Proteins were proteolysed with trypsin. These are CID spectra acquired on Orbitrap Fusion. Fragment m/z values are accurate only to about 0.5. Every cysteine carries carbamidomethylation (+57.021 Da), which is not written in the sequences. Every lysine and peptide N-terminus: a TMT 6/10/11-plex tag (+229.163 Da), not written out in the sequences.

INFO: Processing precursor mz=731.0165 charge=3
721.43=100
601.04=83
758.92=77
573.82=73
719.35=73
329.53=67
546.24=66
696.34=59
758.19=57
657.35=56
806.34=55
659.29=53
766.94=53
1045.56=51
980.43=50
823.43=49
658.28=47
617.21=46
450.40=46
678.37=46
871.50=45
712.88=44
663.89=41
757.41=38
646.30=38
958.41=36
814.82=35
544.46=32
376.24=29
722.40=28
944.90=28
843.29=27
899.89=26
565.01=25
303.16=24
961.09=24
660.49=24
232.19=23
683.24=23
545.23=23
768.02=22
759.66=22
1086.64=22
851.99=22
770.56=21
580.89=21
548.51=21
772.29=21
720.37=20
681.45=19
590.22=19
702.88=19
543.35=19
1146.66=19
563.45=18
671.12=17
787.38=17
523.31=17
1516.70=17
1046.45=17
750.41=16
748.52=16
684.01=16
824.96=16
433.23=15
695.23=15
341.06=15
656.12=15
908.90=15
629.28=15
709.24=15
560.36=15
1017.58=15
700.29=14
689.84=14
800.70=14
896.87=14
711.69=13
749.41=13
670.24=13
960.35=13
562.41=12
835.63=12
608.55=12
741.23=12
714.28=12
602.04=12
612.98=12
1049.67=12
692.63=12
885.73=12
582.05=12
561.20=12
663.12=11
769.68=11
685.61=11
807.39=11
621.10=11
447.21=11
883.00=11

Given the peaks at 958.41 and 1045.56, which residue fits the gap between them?
The residue mass of serine (S) is 87.03, which matches the gap of 87.15.

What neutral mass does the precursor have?
Subtract 1.00728 from the m/z and multiply the result by 3: 2190.028 Da.

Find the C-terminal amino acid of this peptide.
R (arginine).

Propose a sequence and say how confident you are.
STFMFDSPDQGADLFAGR
Posterior probability: 99%
Close rivals: -

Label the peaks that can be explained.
{"232.19": "y2", "303.16": "y3", "433.23": "y4-17", "450.40": "y4", "563.45": "y5", "573.82": "y11^2", "617.21": "y12^2", "629.28": "b9^2", "678.37": "y6", "696.34": "b4", "712.88": "b11-18^2", "748.52": "y14^2 or b12-18^2", "757.41": "b12^2", "806.34": "y8", "807.39": "y8 iso1", "814.82": "b13^2", "843.29": "b5", "871.50": "b14^2", "944.90": "b15^2", "958.41": "b6", "980.43": "b16^2", "1045.56": "b7", "1046.45": "b7 iso1", "1049.67": "y10", "1146.66": "y11"}

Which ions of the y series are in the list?
y2, y3, y4, y5, y6, y8, y10, y11 and y12.

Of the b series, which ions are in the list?
b4, b5, b6, b7, b9, b12, b13, b14, b15 and b16.

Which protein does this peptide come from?
Methionine gamma-lyase (PAPYR_5066, A0ABQ8UQM8), residues 86 to 103.

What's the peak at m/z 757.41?
You are looking at b12^2 at m/z 757.41, which corresponds to the first 12 residues (STFMFDSPDQGA), charge 2+.